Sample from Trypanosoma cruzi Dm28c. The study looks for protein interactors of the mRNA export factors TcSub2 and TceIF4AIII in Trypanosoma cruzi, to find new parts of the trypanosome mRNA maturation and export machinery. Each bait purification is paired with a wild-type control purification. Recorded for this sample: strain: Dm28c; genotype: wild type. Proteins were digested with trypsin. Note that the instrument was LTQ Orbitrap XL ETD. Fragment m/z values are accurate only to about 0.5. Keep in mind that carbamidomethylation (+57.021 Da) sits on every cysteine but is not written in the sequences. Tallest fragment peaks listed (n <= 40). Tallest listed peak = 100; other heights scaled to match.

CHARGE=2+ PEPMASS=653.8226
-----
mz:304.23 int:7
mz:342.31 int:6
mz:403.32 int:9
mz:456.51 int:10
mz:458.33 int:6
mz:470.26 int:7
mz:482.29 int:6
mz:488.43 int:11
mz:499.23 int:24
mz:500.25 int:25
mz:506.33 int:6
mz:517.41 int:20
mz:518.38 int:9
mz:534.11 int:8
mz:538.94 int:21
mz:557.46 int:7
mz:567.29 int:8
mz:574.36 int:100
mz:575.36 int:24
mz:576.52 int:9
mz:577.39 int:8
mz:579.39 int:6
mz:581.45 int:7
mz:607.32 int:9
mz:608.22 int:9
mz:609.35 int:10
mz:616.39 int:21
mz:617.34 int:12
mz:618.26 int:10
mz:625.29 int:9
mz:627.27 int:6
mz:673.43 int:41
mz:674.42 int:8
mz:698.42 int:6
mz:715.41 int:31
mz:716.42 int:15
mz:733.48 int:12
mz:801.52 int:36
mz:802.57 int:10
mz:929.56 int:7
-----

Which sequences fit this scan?
ETFQQVGNVER
Conf.: 99%
Competing matches: none

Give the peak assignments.
ion	m/z
y5	574.36
y6	673.43
y7	801.52
b6-H2O	715.41
y4-NH3	500.25
y5 13C	575.36
b5-H2O	616.39
y9(2+)	538.94
y4	517.41
b6	733.48
b4-H2O	488.43
y8-H2O(2+)	456.51
y7 13C	802.57
y4 13C	518.38
y3	403.32
y6 13C	674.42
y5-NH3	557.46
y8	929.56
y2	304.23
b4	506.33

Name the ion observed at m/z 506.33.
The signal at m/z 506.33 is annotated b4: the first 4 residues (ETFQ), charge 1+.

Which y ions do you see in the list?
y2, y3, y4, y5, y6, y7, y8 and y9.

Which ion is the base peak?
m/z 574.36 is due to y5, that is, the last 5 residues (GNVER), charge 1+.

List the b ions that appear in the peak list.
b4 and b6.